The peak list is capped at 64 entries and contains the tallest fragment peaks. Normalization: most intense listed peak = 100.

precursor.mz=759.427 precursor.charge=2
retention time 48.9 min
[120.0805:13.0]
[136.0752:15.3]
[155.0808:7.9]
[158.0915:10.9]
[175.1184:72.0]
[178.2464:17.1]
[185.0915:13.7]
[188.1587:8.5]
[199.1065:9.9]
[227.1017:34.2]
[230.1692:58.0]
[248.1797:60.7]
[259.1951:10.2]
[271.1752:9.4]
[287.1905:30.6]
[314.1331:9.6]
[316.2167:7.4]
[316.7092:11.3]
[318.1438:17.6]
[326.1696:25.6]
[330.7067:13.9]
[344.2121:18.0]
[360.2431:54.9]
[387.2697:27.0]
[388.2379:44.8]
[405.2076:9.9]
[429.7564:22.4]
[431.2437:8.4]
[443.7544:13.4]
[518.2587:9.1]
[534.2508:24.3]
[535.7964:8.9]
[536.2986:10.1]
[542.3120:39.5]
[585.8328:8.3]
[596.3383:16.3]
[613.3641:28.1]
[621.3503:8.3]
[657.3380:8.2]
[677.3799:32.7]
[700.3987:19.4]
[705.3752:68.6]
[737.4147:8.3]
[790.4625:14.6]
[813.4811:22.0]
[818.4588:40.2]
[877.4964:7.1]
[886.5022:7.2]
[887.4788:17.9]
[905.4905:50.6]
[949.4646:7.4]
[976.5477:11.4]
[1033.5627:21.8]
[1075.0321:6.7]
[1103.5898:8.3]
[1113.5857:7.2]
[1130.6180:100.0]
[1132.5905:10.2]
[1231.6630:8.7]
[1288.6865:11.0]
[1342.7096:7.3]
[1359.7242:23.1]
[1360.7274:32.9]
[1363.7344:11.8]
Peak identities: y10 1130.6180; y1 175.1184; b5 705.3752; intact tag 230.1692; a2 360.2431; b7 905.4905; b2 388.2379; b6 818.4588; b4 542.3120; int PE 227.1017; a5 677.3799; b1 287.1905; y5 613.3641; y3 387.2697; int PEV 326.1696; y7 813.4811; y9 1033.5627; y6 700.3987; b7-H2O 887.4788; int PGY 318.1438; y5-NH3 596.3383; Y immonium 136.0752; a6 790.4625; int SP 185.0915; y8 976.5477; y1-NH3 158.0915; a1 259.1951; int TP 199.1065; int SPE 314.1331; y2-NH3 271.1752; int PGYLS 518.2587; y11 1231.6630; int PG 155.0808; a7 877.4964
Putative peptide: (+229.16)-GTPGYLSPEVLR (almost certain)
PTMs: a TMT 6/10/11-plex tag on the N-terminus
Elemental formula: C66[13C]4H113N16[15N]O20
Share of listed intensity explained: 70%
Precursor neutral mass: 1516.839 Da
Order taken from the database: P8-E9, V10-L11

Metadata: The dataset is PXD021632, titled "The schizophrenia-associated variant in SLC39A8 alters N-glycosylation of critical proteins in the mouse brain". Conditions of this sample: organism: Mus musculus; material: cerebral cortex; time: adult; extract: N-glycopeptides (HILIC and multi-lectin enrichment, PNGase F deglycosylated); fraction: 8. The peptides result from digestion with trypsin. Run on Orbitrap Fusion Lumos, fragmented with HCD.